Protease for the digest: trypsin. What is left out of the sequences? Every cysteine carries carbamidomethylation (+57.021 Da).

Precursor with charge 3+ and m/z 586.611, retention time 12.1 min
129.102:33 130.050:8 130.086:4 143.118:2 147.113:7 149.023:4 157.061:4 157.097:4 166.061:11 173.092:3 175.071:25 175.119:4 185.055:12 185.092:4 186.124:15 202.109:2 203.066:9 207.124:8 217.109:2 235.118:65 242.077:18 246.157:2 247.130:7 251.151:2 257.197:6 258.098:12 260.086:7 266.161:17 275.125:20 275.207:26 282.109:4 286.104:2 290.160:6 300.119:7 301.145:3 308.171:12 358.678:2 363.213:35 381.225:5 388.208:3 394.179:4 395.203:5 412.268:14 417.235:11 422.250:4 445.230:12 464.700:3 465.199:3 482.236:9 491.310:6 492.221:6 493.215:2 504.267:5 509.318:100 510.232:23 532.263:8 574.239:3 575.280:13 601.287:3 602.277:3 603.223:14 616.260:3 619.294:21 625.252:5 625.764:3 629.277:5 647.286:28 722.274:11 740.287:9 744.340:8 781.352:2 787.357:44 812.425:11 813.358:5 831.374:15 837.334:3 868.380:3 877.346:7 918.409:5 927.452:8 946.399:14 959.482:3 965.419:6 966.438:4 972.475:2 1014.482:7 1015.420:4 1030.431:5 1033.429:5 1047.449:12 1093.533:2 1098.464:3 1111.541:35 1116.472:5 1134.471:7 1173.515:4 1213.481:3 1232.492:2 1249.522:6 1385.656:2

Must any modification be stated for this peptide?
None to report.

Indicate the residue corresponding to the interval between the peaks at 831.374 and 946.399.
The spacing comes out at 115.025. That corresponds to aspartate (D), residue mass 115.027.

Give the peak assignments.
147.113 [y1+ +K]; 275.207 [y2+ +K]; 412.268 [y3+ +H]; 509.318 [y4+ +P]; 812.425 [y7+ +STD]; 927.452 [y8+ +D]; 1014.482 [y9+ +S]; 1111.541 [y10+ +P]; 1385.656 [y12+ +HH]; 203.066 [b2+ +DS]; 260.086 [b3+ +G]; 510.232 [b5+ +LH]; 647.286 [b6+ +H]; 744.340 [b7+ +P]; 831.374 [b8+ +S]; 946.399 [b9+ +D]; 1033.429 [b10+ +S]; 1134.471 [b11+ +T]; 625.252 [b12++ +D]; 129.102 [y1-H2O+]; 130.086 [y1-NH3+]; 257.197 [y2-H2O+]; 491.310 [y4-H2O+]; 1093.533 [y10-H2O+]; 185.055 [b2-H2O+]; 242.077 [b3-H2O+]; 492.221 [b5-H2O+]; 629.277 [b6-H2O+]; 813.358 [b8-H2O+]; 464.700 [b9-H2O++]; 1015.420 [b10-H2O+]; 1116.472 [b11-H2O+]; 175.071 [a2+]; 482.236 [a5+]; 619.294 [a6+]; 918.409 [a9+]; 157.097 [internal PS-CO]; 185.092 [internal PS]; 207.124 [internal HP-CO]; 235.118 [internal HP]; 247.130 [internal HH-CO]; 251.151 [internal LH]; 266.161 [internal HK]; 275.125 [internal HH]; 282.109 [internal PSD-H2O]; 300.119 [internal PSD]; 308.171 [internal GLH]; 363.213 [internal PHK]; 388.208 [internal LHH]; 395.203 [internal SGLH]; 445.230 [internal GLHH]; 603.223 [internal PSDSTD]

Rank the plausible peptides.
DSGLHHPSDSTDPHKK [very strong]

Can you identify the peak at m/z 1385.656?
m/z 1385.656 is due to y12+, that is, the last 12 residues (HHPSDSTDPHKK), charge 1+.

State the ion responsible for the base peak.
m/z 509.318 is identified as y4+, representing the last 4 residues (PHKK), charge 1+.